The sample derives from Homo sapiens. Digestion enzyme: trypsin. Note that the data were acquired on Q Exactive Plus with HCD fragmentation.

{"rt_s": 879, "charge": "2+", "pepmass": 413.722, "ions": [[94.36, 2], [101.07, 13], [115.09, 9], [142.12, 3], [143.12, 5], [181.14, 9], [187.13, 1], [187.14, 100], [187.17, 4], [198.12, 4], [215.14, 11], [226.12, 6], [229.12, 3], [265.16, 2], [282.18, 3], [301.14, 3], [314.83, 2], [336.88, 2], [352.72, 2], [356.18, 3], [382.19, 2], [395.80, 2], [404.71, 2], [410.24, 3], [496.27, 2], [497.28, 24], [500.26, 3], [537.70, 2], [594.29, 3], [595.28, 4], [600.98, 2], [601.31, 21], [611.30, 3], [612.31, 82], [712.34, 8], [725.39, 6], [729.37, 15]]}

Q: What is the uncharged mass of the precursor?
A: The calculation (m/z − 1.00728) × 2 returns 825.429 Da.

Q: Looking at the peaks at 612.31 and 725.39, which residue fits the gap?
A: The gap amounts to 113.08; the matching residue is leucine or isoleucine (L/I) at residue mass 113.08.

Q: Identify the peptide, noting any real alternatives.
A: TLDSQTR(+6.02) [99%]

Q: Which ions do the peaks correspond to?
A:
187.14 a2
612.31 y5
497.28 y4
101.07 immonium Q
215.14 b2
181.14 y1
725.39 y6
595.28 y5-NH3
594.29 y5-H2O
282.18 y2
410.24 y3
265.16 y2-NH3